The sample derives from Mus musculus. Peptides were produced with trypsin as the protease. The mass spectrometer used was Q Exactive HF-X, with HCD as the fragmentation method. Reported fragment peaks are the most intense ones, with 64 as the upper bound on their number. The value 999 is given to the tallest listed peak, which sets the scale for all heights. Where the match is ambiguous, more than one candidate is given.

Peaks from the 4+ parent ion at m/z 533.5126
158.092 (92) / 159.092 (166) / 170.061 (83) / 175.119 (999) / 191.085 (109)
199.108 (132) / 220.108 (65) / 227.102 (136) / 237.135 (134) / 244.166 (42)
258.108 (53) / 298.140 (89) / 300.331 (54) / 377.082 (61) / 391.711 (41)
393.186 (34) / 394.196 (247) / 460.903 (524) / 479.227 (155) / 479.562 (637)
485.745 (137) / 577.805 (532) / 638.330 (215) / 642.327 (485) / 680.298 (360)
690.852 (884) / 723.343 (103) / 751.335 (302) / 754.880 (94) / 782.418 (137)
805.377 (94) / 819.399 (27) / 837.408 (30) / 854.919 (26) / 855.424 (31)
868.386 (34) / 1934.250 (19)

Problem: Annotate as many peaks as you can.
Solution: {"158.092": "y1-NH3", "175.119": "y1", "199.108": "int. PE-CO", "227.102": "int. PE", "237.135": "b2", "258.108": "int. GEA", "298.140": "int. APE", "460.903": "y12 3+", "485.745": "y8 2+", "577.805": "y10 2+", "642.327": "y11 2+", "680.298": "b7", "690.852": "y12 2+", "723.343": "a8", "751.335": "b8", "754.880": "y14 2+", "819.399": "y15 2+", "854.919": "y16 2+", "855.424": "y16 2+ iso1"}

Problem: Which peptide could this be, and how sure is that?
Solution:
1. VHGEAEGAPEALGREHTSQR | almost certain

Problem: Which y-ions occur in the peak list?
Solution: y1, y8, y10, y11, y12, y14, y15 and y16.